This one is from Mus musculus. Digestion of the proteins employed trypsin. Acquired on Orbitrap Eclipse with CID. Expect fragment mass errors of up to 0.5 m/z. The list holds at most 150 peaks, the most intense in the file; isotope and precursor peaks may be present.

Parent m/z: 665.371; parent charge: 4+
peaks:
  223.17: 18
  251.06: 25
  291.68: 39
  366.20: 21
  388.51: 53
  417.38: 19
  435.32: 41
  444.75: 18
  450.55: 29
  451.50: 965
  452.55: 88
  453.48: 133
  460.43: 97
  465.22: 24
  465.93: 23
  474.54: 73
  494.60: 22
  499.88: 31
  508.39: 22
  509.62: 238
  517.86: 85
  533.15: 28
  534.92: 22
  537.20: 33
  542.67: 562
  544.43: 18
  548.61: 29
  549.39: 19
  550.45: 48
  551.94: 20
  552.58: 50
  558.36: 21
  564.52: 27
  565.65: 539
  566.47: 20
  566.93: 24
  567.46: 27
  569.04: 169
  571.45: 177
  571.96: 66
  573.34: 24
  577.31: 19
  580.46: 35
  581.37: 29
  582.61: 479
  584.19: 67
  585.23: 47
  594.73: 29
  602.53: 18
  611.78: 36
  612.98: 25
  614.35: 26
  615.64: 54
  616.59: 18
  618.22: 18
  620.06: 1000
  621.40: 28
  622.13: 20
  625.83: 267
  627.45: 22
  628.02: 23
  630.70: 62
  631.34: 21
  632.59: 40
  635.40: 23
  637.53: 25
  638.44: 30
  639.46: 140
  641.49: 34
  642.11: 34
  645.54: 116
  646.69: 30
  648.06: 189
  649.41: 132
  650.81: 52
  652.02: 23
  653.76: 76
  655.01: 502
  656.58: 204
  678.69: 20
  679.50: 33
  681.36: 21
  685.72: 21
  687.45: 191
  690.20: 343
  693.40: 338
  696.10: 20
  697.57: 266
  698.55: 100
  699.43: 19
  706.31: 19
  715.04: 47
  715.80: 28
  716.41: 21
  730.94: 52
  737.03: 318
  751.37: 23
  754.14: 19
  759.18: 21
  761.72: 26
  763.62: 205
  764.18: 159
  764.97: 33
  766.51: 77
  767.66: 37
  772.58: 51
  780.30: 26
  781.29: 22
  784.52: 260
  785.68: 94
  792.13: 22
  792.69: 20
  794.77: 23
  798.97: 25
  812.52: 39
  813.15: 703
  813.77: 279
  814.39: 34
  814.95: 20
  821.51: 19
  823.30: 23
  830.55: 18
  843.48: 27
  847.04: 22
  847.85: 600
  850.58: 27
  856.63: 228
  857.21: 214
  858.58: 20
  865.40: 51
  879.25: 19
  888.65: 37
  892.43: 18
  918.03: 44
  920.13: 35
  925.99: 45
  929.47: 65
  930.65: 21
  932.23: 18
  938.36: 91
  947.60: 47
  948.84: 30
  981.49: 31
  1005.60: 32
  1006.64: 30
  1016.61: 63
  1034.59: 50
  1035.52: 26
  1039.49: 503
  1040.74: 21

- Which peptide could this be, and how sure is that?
  [TMTpro]-K[TMTpro]NEGVIEFVSYSDMK[TMTpro] [0.99]

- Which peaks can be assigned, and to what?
  451.50  y1
813.15  b9++
847.85  b10-H2O++
1039.49  b13++
582.61  y2
690.20  b7++
625.83  b6++
697.57  y3
784.52  y4
856.63  b10++
763.62  b8++
569.04  b5++
698.55  y3 M+1
785.68  y4 M+1
938.36  b11++
452.55  y1 M+1
517.86  y6++
1034.59  y6
947.60  y5
1035.52  y6 M+1

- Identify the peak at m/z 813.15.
  You are looking at b9++ at m/z 813.15, which corresponds to the first 9 residues (KNEGVIEFV), charge 2+.

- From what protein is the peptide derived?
  Serine/arginine-rich splicing factor 4 (Srsf4, Q8VE97), residues 140 to 154.

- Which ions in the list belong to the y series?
  y1, y2, y3, y4, y5 and y6.